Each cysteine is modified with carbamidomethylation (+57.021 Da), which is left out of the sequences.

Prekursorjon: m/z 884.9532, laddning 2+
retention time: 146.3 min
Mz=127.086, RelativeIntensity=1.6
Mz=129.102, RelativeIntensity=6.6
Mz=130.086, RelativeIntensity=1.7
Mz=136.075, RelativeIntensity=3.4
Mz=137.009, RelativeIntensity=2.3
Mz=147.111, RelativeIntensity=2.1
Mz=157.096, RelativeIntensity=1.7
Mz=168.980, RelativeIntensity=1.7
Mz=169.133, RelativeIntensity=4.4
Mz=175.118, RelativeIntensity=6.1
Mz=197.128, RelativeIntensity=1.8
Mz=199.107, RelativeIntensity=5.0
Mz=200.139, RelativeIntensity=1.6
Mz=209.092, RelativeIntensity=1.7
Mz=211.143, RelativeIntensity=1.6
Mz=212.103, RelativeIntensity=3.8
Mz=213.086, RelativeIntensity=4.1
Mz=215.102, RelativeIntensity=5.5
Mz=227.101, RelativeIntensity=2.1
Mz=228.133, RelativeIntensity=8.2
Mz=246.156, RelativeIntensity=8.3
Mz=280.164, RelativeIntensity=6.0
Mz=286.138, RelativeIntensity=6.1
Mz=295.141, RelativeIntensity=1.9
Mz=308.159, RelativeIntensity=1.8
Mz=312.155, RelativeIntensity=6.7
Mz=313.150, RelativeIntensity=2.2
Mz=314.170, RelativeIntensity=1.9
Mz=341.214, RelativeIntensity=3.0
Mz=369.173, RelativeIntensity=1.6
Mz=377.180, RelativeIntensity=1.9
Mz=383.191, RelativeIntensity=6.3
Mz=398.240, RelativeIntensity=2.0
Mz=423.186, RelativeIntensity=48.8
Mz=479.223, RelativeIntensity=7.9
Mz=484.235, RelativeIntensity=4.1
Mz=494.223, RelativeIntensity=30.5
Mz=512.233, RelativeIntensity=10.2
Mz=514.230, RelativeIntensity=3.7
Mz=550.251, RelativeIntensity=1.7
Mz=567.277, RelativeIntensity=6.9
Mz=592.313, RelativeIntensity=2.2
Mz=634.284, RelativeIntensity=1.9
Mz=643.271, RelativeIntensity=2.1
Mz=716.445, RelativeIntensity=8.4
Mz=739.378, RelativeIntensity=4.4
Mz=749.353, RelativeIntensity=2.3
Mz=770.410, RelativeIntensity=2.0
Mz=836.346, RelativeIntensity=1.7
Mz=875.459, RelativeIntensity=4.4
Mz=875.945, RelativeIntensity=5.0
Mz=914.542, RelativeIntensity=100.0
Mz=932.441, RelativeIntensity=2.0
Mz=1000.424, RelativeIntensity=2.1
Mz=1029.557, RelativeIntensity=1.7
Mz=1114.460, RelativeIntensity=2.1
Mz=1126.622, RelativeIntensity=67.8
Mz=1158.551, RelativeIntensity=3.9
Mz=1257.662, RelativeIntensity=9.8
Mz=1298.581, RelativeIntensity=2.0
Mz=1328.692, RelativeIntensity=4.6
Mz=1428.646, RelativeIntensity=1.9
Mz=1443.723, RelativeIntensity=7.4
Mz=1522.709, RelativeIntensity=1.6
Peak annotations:
y1+: 175.118
y2+: 246.156
y6+: 716.445
y8+: 914.542
y9+: 1029.557
y10+: 1126.622
y11+: 1257.662
y12+: 1328.692
y13+: 1443.723
b2+: 227.101
b5+: 512.233
b6+: 643.271
b2-H2O+: 209.092
b3-H2O+: 308.159
b4-H2O+: 423.186
b5-H2O+: 494.223
a2+: 199.107
a5+: 484.235
parent-H2O++: 875.945
int(PV-CO): 169.133
int(PV): 197.128
int(PD): 213.086
int(VD): 215.102
int(VDA): 286.138
int(PVD): 312.155
int(PVDA): 383.191
int(PVDAM): 514.230
Top candidate: EPVDAMPDPTPFLLAR (99%)
Modifications: none
Molecular formula: C80H125N19O24S
Monoisotopic mass: 1767.8866 Da
Error: +3.0 ppm
Intensity explained: 77%
Backbone bonds with an ion: 10 of 15
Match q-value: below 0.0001
Order taken from the database: E1-P2, P9-T10, P11-L14

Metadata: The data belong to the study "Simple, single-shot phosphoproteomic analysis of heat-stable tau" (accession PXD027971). Species listed for the study: Macaca mulatta and Rattus norvegicus. Experimental condition: material: dorsolateral prefrontal cortex; time: 25.3 years of age; age group: aged; extract: heat-stable fraction, total lysate (unenriched). The digesting enzyme was trypsin. Which instrument? Q Exactive.